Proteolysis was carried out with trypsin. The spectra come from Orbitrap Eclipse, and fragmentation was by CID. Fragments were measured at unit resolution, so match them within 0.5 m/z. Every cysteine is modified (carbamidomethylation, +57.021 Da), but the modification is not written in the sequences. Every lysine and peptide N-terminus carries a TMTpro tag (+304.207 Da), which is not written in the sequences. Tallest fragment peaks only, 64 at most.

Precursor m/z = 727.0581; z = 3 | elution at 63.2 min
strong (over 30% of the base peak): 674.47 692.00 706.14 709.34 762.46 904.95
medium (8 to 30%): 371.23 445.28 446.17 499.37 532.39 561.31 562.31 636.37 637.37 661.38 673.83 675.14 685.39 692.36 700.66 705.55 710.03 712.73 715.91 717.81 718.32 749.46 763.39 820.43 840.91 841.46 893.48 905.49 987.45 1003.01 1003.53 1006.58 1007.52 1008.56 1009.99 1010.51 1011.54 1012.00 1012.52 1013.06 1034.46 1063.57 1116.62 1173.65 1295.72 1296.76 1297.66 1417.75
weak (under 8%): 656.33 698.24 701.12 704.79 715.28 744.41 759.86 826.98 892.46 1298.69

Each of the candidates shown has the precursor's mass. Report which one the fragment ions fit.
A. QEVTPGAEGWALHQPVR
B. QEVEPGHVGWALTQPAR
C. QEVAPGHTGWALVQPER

Pick A, QEVTPGAEGWALHQPVR. Matched b and y ions per candidate: 20 for A, 6 for B and 6 for C.

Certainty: 0.99
Annotation: y13++ = 709.34; b4 = 762.46; b14++ = 904.95; y5 = 636.37; b3 = 661.38; y7 = 820.43; y3 = 371.23; b13++ = 840.91; y4 = 499.37; y6 = 749.46; b9 = 1173.65; y9++ = 532.39; y9 = 1063.57; b8 = 1116.62; b16++ = 1003.01; b2 = 562.31; b11++ = 715.91; b7 = 987.45; y5 13C = 637.37; y13 = 1417.75; y8 = 1006.58; b4 13C = 763.39; b4-H2O = 744.41; y14++ = 759.86